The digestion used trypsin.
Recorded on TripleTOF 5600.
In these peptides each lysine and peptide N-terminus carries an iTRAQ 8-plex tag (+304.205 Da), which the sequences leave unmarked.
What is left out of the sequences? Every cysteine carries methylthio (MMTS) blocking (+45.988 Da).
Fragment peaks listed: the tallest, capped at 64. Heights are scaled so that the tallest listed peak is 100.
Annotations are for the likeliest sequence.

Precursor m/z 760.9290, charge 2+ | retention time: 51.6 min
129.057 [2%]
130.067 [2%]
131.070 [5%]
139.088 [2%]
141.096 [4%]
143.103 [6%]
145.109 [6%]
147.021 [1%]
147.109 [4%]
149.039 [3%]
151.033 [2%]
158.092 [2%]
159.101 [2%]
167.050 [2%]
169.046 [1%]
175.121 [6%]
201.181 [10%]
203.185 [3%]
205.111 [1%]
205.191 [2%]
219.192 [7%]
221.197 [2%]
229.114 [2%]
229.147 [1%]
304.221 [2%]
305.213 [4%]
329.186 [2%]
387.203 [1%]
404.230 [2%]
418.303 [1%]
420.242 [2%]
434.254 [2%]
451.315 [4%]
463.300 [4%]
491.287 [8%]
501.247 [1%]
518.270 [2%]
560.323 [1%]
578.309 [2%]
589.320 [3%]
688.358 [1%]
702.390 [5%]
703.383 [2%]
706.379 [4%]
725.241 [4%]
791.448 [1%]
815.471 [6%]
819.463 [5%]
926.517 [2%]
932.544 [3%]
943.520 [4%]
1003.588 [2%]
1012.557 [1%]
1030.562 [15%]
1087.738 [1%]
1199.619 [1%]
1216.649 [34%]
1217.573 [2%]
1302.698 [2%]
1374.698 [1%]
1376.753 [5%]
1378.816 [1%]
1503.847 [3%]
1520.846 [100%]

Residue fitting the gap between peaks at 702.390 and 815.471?
Subtraction gives 113.081, which matches the residue mass of leucine or isoleucine (L/I) (113.084).

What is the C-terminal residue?
R (arginine).

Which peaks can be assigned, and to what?
ion	m/z
y1	175.121
y4	404.230
y5	518.270
y7	702.390
y8	815.471
y9	943.520
y10	1030.562
b1	491.287
b3	706.379
b4	819.463
b5	932.544
b6	1003.588
y1-NH3	158.092
y4-NH3	387.203
y5-NH3	501.247
y9-NH3	926.517
y10-H2O	1012.557
b2-H2O	560.323
a1	463.300
precursor	1520.846
cleaved tag	305.213

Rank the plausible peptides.
WSQLLANSAAR, probability 99%